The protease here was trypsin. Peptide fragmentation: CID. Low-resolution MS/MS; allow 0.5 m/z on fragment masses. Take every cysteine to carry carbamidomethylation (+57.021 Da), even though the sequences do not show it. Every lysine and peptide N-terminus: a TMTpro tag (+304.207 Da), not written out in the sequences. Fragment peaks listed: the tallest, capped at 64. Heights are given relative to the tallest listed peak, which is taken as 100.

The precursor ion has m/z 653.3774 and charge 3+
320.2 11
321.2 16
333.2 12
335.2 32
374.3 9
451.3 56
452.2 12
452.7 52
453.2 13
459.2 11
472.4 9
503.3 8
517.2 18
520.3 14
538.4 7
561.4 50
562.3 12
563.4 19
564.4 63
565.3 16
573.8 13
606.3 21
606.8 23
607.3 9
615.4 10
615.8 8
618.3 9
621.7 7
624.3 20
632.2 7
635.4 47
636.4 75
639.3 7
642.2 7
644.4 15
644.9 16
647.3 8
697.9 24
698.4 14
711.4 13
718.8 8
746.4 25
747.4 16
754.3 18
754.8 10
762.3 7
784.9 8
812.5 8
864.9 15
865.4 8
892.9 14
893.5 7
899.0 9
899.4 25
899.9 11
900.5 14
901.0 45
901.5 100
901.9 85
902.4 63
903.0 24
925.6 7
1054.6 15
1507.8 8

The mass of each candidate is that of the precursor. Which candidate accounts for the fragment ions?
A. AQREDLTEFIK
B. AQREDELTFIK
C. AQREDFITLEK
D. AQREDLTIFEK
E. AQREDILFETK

Candidate B, AQREDELTFIK. Matched b and y ion counts: 9 for A, 13 for B, 5 for C, 5 for D and 6 for E.

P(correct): 99%
Assigned peaks: 451.3 -> y1 | 452.2 -> y1 13C | 452.7 -> b5 2+ | 517.2 -> b6 2+ | 564.4 -> y2 | 565.3 -> y2 13C | 573.8 -> b7 2+ | 615.4 -> b8-H2O 2+ | 624.3 -> b8 2+ | 697.9 -> b9 2+ | 711.4 -> y3 | 718.8 -> y9-H2O 2+ | 754.3 -> b10 2+ | 812.5 -> y4 | 925.6 -> y5 | 1054.6 -> y6 | 1507.8 -> b10